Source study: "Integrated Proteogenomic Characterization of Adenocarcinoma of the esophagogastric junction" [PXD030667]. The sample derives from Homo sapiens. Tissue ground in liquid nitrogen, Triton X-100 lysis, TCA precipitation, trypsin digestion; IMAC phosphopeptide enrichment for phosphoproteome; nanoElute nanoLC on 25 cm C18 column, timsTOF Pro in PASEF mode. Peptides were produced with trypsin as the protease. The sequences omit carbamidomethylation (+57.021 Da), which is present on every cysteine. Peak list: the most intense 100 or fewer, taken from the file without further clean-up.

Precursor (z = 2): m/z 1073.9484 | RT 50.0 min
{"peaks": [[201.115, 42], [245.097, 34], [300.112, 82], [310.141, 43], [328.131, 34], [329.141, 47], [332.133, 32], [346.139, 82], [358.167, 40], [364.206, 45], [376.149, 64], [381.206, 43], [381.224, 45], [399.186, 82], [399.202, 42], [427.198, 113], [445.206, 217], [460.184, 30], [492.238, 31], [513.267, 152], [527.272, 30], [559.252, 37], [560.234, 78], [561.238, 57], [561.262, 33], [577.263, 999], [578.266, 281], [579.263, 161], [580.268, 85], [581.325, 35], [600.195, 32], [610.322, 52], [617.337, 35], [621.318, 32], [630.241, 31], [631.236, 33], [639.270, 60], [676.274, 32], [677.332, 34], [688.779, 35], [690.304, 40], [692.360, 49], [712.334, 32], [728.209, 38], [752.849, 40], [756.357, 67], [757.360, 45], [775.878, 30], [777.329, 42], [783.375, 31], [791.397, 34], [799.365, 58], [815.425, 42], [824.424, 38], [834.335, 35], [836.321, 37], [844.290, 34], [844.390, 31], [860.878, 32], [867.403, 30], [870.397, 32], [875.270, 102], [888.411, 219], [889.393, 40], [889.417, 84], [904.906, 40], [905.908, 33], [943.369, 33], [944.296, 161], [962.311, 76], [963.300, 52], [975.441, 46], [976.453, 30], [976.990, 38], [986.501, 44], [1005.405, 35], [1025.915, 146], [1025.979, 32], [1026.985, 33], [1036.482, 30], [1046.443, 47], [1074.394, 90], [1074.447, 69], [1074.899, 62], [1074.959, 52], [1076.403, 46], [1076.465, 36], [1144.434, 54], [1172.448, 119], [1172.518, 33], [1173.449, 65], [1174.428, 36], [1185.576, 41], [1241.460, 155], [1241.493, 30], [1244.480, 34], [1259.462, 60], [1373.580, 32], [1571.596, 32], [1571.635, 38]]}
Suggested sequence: RCS[Phospho]EDFSPLSPDVPM[Oxidation]TVN (confidence 0.90)
PTMs: phosphorylation on S3 and oxidation on M15 | Elemental formula: C86H136N23O35PS2 | Precursor error: +3.5 ppm | Backbone bonds with an ion: 7 of 17 | Source protein: Zinc finger FYVE domain-containing protein 16 (ZFYVE16, Q7Z3T8) | Position in protein: 894-911 | Organism: Homo sapiens | Residues the ladder does not order: R1-D5, P8-L9, P11-V13, M15-N18
Fragment annotation: 245.097 (internal PM[Oxidation]), 300.112 (b2-NH3), 328.131 (internal PM[Oxidation]T-H2O), 346.139 (internal PM[Oxidation]T), 399.186 (internal SPDV), 445.206 (internal VPM[Oxidation]T), 513.267 (y5-CH4SO), 559.252 (y5-H2O), 560.234 (y5-NH3), 561.238 (y5-NH3 M+1), 577.263 (y5), 578.266 (y5 M+1), 630.241 (b10^2), 728.209 (b5), 834.335 (b14^2), 870.397 (y8-H2O), 875.270 (b6), 888.411 (y8), 889.417 (y8 M+1), 944.296 (b7-H2O), 962.311 (b7), 975.441 (y9), 976.453 (y9 M+1), 1172.448 (b9), 1173.449 (b9 M+1), 1185.576 (y11), 1241.460 (b10-H2O), 1259.462 (b10), 1373.580 (b12-H3PO4)